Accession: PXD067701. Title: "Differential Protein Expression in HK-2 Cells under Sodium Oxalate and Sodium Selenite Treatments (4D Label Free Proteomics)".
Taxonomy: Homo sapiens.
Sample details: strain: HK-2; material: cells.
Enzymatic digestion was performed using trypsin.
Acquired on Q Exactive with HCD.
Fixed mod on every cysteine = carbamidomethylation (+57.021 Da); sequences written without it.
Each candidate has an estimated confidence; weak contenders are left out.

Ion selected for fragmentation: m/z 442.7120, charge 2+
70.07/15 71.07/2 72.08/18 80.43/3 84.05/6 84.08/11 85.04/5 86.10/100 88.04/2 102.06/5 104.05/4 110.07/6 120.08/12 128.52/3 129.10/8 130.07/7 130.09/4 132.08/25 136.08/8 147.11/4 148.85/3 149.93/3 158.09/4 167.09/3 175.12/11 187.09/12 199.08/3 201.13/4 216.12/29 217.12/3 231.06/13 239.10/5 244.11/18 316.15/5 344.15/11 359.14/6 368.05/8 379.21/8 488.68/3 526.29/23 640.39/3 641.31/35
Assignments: y1 +R at 175.12, y3 +GF at 379.21, y4 +F at 526.29, y5 +D at 641.31, b2 +GW at 244.11, b3 +D at 359.14, y1-NH3 at 158.09, a2 at 216.12, immonium D at 88.04, immonium F at 120.08
Putative peptide: GWDFGFR
Confidence: high
Mods: none; Molecular formula: C43H53N11O10; Calculated mass: 883.3977 Da; Mass error: +13.3 ppm; Backbone bonds with an ion: 4 of 6; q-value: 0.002; Order not fixed by the main ion series: G1-W2, G5-F6